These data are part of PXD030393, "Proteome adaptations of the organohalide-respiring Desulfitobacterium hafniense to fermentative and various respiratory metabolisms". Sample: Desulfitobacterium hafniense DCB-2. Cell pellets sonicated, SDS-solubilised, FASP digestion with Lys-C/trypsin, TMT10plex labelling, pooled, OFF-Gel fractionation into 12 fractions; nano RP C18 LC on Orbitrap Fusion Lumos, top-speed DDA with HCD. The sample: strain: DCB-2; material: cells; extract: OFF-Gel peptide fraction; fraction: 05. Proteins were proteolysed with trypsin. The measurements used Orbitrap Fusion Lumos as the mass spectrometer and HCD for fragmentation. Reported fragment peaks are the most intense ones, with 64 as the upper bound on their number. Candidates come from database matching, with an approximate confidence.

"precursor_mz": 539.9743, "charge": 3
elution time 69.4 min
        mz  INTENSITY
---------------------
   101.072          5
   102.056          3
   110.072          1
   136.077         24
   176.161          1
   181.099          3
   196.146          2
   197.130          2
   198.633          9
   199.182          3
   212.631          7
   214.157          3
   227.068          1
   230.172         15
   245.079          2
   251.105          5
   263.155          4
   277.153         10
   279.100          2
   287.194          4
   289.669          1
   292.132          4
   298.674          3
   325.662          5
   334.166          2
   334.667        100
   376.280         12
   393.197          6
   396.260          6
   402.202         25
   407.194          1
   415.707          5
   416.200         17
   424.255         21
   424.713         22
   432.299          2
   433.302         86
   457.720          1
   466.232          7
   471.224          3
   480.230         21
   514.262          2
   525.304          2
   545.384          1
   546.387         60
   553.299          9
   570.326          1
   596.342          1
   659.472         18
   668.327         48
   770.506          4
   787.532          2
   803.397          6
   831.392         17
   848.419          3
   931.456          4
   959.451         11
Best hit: (+229.16)-GHEDYQIIGK(+229.16)
Assignment confidence: 99%
Modifications: a TMT 6/10/11-plex tag on the N-terminus and a TMT 6/10/11-plex tag on K10 | Elemental formula: C67[13C]8H118N16[15N]2O21 | Monoisotopic mass: 1616.8928 Da | Mass error: +5.1 ppm | Explained intensity: 83% | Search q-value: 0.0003 | Protein: UDP-N-acetylmuramoyl-L-alanyl-D-glutamate--2,6-diaminopimelate ligase (murE, B8FT61) | Protein's organism: Desulfitobacterium hafniense | Observed mass: 1616.901 Da
What each peak is:
m/z 101.07: immonium Q
m/z 102.06: immonium E
m/z 110.07: immonium H
m/z 136.08: immonium Y
m/z 212.63: b2++
m/z 227.07: internal ED-H2O
m/z 230.17: whole tag
m/z 245.08: internal ED
m/z 251.11: internal DY-CO
m/z 277.15: b3++
m/z 279.10: internal DY
m/z 287.19: b1
m/z 292.13: internal YQ
m/z 325.66: b4-H2O++
m/z 334.67: b4++
m/z 376.28: y1
m/z 396.26: a2
m/z 407.19: b5-H2O++
m/z 416.20: b5++
m/z 424.26: b2
m/z 433.30: y2
m/z 471.22: b6-H2O++
m/z 480.23: b6++
m/z 525.30: a3
m/z 546.39: y3
m/z 553.30: b3
m/z 659.47: y4
m/z 668.33: b4
m/z 770.51: y5-NH3
m/z 787.53: y5
m/z 803.40: a5
m/z 831.39: b5
m/z 931.46: a6
m/z 959.45: b6